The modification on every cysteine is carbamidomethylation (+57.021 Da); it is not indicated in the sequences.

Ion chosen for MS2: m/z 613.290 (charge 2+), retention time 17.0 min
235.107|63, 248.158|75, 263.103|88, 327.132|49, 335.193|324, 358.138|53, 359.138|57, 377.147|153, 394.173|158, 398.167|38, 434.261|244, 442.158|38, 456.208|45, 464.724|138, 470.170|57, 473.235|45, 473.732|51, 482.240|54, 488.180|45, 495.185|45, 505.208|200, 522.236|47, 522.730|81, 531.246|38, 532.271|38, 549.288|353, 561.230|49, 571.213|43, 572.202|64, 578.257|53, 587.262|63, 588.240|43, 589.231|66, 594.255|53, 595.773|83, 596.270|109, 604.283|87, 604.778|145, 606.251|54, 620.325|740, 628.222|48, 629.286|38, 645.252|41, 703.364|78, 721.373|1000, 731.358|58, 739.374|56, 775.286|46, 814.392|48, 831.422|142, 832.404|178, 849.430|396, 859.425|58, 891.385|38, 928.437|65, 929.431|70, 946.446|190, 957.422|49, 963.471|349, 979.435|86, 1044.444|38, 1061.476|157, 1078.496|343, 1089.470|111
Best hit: unidentified
Neutral mass: 1224.565 Da

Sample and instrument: Sample organism: Adineta vaga. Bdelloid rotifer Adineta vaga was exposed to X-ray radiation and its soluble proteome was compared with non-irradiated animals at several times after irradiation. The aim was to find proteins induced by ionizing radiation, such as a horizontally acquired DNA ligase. Proteins were digested with trypsin. Analysis was carried out on timsTOF Pro.